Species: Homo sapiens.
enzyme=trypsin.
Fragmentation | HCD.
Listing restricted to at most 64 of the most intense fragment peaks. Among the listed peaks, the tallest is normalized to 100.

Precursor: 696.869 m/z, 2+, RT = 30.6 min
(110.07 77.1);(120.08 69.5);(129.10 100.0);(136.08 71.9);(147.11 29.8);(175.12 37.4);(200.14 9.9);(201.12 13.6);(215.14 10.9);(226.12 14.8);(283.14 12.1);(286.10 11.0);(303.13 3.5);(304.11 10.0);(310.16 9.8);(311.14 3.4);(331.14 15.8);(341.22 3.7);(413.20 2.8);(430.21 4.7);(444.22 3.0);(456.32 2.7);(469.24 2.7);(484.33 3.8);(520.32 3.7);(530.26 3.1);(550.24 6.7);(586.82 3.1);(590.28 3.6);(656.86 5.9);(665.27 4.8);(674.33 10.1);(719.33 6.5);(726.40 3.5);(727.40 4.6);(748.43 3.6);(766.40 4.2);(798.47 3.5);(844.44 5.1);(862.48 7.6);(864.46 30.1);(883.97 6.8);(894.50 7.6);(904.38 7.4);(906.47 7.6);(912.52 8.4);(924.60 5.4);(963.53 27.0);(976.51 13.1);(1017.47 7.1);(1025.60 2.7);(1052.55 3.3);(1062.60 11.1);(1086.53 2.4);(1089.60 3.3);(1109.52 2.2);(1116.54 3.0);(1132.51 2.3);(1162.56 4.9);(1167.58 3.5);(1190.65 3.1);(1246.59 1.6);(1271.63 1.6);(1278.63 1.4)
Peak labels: 175.12 = y1, 864.46 = y8, 963.53 = y9, 1062.60 = y10, 1190.65 = y11, 331.14 = b3, 430.21 = b4, 586.82 = y11-18^2+, 1017.47 = b10-17, 120.08 = imm. F
Candidate: MAQVVGEATFIAR
ID confidence: 90%
Modified residues: none | Species: Homo sapiens | Order not shown by the fragments: M1-A2, G6-A12